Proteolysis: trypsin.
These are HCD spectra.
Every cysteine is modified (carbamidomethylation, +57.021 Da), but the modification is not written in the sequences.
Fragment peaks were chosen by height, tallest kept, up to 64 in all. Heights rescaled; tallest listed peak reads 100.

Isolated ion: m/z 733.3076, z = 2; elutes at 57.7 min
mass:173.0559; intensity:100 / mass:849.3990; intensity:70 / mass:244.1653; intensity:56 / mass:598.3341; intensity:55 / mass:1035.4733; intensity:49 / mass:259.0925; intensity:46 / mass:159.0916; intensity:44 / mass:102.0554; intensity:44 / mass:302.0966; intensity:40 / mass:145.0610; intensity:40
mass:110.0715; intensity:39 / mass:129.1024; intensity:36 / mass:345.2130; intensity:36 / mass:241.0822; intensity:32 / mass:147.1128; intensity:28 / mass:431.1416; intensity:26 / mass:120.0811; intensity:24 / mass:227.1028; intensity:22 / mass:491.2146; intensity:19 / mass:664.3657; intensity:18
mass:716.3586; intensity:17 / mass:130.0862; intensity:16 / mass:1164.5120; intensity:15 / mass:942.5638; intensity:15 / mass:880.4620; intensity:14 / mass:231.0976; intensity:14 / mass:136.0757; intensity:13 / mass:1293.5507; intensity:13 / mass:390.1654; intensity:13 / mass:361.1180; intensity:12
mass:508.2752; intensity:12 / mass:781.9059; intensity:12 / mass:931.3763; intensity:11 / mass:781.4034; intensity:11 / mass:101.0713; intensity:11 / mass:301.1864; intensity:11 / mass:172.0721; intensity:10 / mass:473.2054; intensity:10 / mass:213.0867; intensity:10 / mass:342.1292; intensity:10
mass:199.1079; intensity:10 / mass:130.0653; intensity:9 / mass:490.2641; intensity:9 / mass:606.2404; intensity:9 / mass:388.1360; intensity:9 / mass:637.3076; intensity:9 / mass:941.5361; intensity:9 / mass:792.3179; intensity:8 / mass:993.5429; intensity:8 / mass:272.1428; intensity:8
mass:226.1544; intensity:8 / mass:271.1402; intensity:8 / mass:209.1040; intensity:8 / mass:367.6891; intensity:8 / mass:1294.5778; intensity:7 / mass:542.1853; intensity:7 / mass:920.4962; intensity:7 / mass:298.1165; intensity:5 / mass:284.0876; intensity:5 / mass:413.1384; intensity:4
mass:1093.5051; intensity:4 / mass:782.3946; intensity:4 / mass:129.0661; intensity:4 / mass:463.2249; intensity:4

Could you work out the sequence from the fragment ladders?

The neutral mass calculated from the precursor m/z 733.3076 and charge 2+ is 1464.601 Da.

Take water plus a proton (19.018) as the start and read the y series from the C-terminus:
y1 147.1128: +128.0950 = K
y2 244.1653: +97.0525 = P
y3 345.2130: +101.0477 = T
y4 508.2752: +163.0622 = Y
y5 637.3076: +129.0324 = E
y7 849.3990: +212.0914 = a gap consistent with D + P
y8 1035.4733: +186.0743 = W
y9 1164.5120: +129.0387 = E
y10 1293.5507: +129.0387 = E
Delta mass, final y ion to intact peptide (MH+): 172.06 = a gap consistent with D + G

We read the b series from the N-terminus, starting from a proton (1.007):
b(n) 173.0559: +172.0486 = a gap consistent with D + G
b(n) 302.0966: +129.0407 = E
b(n) 431.1416: +129.0450 = E

Combined: [gap 172.0486]EEW[gap 212.0914]EYTPK. These steps give only the mass of each gap.

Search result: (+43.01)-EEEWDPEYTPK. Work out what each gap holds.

172.0486: (+43.01)-E, 172.048 by calculation
212.0914: DP, 212.080 by calculation
Total: 1464.605 Da calculated, 1464.601 Da from the precursor.

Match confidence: very strong
Matched peaks: {"102.0554": "E immonium", "129.1024": "y1-H2O", "130.0862": "y1-NH3", "136.0757": "Y immonium", "145.0610": "a1", "147.1128": "y1", "159.0916": "W immonium", "173.0559": "b1", "199.1079": "TP internal", "213.0867": "DP internal", "226.1544": "y2-H2O", "227.1028": "PE internal", "231.0976": "EE-CO internal", "241.0822": "EE-H2O internal", "244.1653": "y2", "259.0925": "EE internal", "284.0876": "b2-H2O", "302.0966": "b2", "342.1292": "DPE internal", "345.2130": "y3", "367.6891": "y6²⁺", "390.1654": "PEY internal", "431.1416": "b3", "490.2641": "y4-H2O", "491.2146": "PEYT internal", "508.2752": "y4", "637.3076": "y5", "716.3586": "y6-H2O", "849.3990": "y7", "1035.4733": "y8", "1164.5120": "y9", "1293.5507": "y10"}